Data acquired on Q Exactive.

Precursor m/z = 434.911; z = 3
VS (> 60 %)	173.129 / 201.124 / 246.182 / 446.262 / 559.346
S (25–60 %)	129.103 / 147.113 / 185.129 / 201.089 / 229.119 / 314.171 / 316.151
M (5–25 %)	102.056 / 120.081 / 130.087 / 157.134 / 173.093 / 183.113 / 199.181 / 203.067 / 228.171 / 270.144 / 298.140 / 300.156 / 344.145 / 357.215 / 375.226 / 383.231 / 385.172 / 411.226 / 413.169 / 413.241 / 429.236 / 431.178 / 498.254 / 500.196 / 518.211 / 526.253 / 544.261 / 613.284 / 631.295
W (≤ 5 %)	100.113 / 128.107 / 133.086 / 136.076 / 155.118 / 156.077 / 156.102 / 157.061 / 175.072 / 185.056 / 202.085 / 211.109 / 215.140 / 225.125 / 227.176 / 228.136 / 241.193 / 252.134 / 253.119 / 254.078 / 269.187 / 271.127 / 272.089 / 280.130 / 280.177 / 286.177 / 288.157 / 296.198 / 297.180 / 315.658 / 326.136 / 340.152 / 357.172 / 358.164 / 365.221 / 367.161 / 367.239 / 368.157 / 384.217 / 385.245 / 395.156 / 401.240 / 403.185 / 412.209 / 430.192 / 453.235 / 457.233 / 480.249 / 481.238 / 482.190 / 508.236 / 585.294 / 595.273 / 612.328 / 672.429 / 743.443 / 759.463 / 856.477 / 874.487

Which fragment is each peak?
147.11 = y1 | 246.18 = y2 | 375.23 = y3 | 446.26 = y4 | 559.35 = y5 | 280.18 = y5^2 | 672.43 = y6 | 759.46 = y7 | 874.49 = y8 | 201.12 = b2 | 316.15 = b3 | 429.24 = b4 | 544.26 = b5 | 631.30 = b6 | 129.10 = y1-H2O | 130.09 = y1-NH3 | 228.17 = y2-H2O | 357.22 = y3-H2O | 856.48 = y8-H2O | 183.11 = b2-H2O | 298.14 = b3-H2O | 411.23 = b4-H2O | 412.21 = b4-NH3 | 526.25 = b5-H2O | 613.28 = b6-H2O | 173.13 = a2 | 288.16 = a3 | 401.24 = a4 | 157.13 = IA-CO internal | 173.09 = AE-CO internal | 175.07 = DS-CO internal | 185.06 = DS-H2O internal | 185.13 = IA internal | 199.18 = II-CO internal | 201.09 = AE internal | 203.07 = DS internal | 227.18 = II internal | 229.12 = LN(deam) internal | 300.16 = AEV internal | 314.17 = IAE internal | 344.15 = N(deam)LD internal | 385.25 = SIIA internal | 413.24 = IAEV internal | 431.18 = N(deam)LDS internal | 457.23 = LN(deam)LD internal | 102.06 = E immonium

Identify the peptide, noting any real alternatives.
SLN(deam)LDSIIAEVK
Certainty: almost certain